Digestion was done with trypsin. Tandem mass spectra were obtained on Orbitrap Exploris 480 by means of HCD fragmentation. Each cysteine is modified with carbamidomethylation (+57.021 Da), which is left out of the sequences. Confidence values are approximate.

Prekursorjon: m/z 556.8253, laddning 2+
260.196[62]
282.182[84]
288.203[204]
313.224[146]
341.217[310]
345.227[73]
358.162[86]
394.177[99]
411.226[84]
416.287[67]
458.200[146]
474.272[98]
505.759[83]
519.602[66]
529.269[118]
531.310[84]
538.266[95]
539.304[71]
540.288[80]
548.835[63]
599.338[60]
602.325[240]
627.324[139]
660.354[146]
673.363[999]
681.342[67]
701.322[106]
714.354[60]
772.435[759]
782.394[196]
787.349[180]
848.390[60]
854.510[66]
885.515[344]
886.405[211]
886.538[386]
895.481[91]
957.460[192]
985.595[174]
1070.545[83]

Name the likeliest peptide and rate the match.
AGVLVAQEVAR
How sure: 99%

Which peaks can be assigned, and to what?
673.36 → y6
772.44 → y7
885.52 → y8
341.22 → b4
602.33 → y5
313.22 → a4
474.27 → y4
345.23 → y3
Probable second peptide in the scan: LKDEIIAVCSHDLR [z=3] - y2 288.20, y4 540.29, b5 599.34, y5 627.32, y6 787.35, y8 957.46, y9 1070.55